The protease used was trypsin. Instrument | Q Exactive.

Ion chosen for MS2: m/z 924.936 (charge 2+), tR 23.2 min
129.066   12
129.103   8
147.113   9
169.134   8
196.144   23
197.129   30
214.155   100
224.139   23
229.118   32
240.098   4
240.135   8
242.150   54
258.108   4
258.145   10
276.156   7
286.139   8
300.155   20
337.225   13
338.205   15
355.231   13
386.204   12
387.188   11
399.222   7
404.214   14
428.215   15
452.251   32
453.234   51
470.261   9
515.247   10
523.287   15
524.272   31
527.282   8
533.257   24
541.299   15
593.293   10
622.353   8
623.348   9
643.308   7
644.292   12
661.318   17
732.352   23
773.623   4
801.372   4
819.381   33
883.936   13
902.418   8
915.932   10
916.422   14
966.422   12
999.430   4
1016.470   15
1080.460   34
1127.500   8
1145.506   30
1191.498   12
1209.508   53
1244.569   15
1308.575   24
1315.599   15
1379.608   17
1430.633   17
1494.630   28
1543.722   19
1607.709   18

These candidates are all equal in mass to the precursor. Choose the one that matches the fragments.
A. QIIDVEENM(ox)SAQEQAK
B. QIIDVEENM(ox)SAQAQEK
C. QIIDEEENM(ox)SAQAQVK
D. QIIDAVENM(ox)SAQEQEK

Pick D, QIIDAVENM(ox)SAQEQEK. In terms of matched b and y ions, the counts are 7 for A, 9 for B, 7 for C and 18 for D.

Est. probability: 99%
Annotation: 129.103 is y1-H2O | 147.113 is y1 | 214.155 is a2 | 224.139 is b2-H2O | 229.118 is int ID | 240.098 is int QE-H2O | 242.150 is b2 | 258.108 is int QE | 258.145 is y2-H2O | 276.156 is y2 | 286.139 is int DAV | 300.155 is int IDA | 337.225 is b3-H2O | 338.205 is b3-NH3 | 355.231 is b3 | 386.204 is y3-H2O | 387.188 is y3-NH3 | 399.222 is int IDAV | 404.214 is y3 | 452.251 is b4-H2O | 453.234 is b4-NH3 | 470.261 is b4 | 515.247 is y4-H2O | 523.287 is b5-H2O | 524.272 is b5-NH3 | 533.257 is y4 | 541.299 is b5 | 622.353 is b6-H2O | 623.348 is b6-NH3 | 643.308 is y5-H2O | 644.292 is y5-NH3 | 661.318 is y5 | 732.352 is y6 | 801.372 is y7-H2O | 819.381 is y7 | 902.418 is y8-CH4SO | 915.932 is p-H2O 2+ | 916.422 is p-NH3 2+ | 966.422 is y8 | 1016.470 is y9-CH4SO | 1080.460 is y9 | 1145.506 is y10-CH4SO | 1191.498 is y10-H2O | 1209.508 is y10 | 1244.569 is y11-CH4SO | 1308.575 is y11 | 1379.608 is y12 | 1430.633 is y13-CH4SO | 1494.630 is y13 | 1543.722 is y14-CH4SO | 1607.709 is y14